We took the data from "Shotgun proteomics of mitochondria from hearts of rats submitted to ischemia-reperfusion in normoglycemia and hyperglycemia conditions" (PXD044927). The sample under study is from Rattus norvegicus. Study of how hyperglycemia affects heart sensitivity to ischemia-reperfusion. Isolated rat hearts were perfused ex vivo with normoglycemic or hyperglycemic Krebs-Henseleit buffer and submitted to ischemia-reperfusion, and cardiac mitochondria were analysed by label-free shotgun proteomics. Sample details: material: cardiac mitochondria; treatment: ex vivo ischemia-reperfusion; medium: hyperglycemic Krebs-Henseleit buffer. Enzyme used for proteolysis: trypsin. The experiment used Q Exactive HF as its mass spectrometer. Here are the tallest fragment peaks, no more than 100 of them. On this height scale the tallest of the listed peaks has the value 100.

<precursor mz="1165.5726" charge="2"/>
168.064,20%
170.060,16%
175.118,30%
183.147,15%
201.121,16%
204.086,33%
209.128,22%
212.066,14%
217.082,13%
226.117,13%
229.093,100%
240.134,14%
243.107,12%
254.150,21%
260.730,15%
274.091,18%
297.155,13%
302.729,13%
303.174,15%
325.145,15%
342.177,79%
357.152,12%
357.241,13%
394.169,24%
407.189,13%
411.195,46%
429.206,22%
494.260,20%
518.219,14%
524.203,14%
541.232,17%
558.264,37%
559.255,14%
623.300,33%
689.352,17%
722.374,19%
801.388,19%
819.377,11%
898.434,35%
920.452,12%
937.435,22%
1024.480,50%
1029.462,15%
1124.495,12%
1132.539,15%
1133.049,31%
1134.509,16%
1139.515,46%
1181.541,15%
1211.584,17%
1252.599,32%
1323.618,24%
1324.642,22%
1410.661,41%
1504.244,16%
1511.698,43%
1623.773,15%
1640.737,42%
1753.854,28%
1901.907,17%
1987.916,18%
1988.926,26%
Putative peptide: not identified